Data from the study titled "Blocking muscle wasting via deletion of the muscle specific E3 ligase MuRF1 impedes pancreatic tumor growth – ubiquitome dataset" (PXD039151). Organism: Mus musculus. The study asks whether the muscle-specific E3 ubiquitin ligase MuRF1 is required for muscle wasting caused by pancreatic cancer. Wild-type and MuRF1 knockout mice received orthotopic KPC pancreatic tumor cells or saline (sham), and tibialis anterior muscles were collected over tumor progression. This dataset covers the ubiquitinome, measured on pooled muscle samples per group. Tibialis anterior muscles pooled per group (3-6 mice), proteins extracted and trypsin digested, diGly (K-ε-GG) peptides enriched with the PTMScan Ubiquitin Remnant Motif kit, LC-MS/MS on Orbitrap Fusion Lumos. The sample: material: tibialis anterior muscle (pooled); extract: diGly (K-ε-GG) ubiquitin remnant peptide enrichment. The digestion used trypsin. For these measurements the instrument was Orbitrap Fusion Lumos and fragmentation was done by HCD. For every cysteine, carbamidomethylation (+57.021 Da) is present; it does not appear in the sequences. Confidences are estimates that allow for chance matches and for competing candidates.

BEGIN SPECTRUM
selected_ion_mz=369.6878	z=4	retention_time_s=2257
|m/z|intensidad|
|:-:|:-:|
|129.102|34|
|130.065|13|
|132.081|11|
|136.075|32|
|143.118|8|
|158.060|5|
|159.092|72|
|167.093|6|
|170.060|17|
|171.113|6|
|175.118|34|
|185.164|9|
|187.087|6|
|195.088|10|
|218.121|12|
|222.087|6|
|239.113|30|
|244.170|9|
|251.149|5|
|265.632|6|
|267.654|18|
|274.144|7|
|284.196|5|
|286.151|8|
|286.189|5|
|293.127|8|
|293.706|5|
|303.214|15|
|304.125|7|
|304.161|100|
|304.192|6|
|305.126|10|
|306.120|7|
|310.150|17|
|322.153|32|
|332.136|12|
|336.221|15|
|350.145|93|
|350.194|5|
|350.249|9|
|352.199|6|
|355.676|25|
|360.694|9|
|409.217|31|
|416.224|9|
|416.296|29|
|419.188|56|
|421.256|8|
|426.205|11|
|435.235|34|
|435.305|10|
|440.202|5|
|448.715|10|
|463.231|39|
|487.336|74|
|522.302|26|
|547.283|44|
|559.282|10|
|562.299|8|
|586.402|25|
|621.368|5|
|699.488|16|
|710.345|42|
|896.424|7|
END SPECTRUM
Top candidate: ETHIVWYKDER (99%)
Chemical formula: C67H98N18O20
Monoisotopic mass: 1474.7205 Da
Intensity explained: 50%
Annotated peaks: 304.161: y2, 350.145: b3-H2O, 159.092: immonium W, 419.188: y3, 547.283: y4, 710.345: y5, 463.231: b4-H2O, 175.118: y1, 136.075: immonium Y, 239.113: internal-TH, 355.676: y5^2, 448.715: y6^2, 562.299: b5-H2O, 286.151: y2-H2O, 896.424: y6, 274.144: y4^2, 265.632: y4-NH3^2, 352.199: internal-THI, 251.149: internal-HI, 440.202: y6-NH3^2